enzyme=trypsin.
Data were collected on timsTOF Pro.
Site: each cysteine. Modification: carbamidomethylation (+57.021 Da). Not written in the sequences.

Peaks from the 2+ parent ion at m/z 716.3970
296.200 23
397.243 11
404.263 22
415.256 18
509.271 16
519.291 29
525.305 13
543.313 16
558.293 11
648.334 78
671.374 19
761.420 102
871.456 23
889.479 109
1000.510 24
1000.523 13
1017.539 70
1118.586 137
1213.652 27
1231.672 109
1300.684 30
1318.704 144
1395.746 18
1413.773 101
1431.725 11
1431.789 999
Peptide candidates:
* ISLTQQLEDTKR [0.99]
Mods: none | Elemental formula: C60H106N18O22 | Monoisotopic mass: 1430.7729 Da | Error: +4.6 ppm | Explained intensity: 92% | Backbone bonds with an ion: 9 of 11 | Measured neutral mass: 1430.779 Da | Order taken from the database: T10-R12
Marked peaks:
* 404.263 = y3
* 519.291 = y4
* 648.334 = y5
* 761.420 = y6
* 889.479 = y7
* 1017.539 = y8
* 509.271 = y8²⁺
* 1118.586 = y9
* 1231.672 = y10
* 1318.704 = y11
* 415.256 = b4
* 543.313 = b5
* 671.374 = b6
* 1000.510 = y8-NH3
* 1213.652 = y10-H2O
* 1300.684 = y11-H2O
* 296.200 = b3-H2O
* 397.243 = b4-H2O
* 525.305 = b5-H2O
* 1431.789 = p